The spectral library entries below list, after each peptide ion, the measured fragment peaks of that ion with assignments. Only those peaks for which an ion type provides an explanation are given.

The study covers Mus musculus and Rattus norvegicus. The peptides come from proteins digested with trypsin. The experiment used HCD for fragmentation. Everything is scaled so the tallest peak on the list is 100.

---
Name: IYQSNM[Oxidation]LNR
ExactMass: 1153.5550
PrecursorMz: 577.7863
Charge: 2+
peakList:
  101.071: 24  # immonium Q
  136.076: 100  # immonium Y
  158.092: 5  # y(1)-NH3
  175.120: 29  # y(1)
  249.161: 80  # a(2)
  277.155: 19  # b(2)
  289.162: 9  # y(2)
  292.131: 10  # internal YQ
  402.248: 11  # y(3)
  430.705: 15  # y(7)-H2O²⁺
  599.330: 10  # y(5)-CH4SO
  663.327: 12  # y(5)
  686.360: 56  # y(6)-CH4SO
  750.358: 51  # y(6)
  814.418: 59  # y(7)-CH4SO
  878.417: 48  # y(7)
  977.482: 18  # y(8)-CH4SO
  1041.478: 16  # y(8)
P(correct): 0.99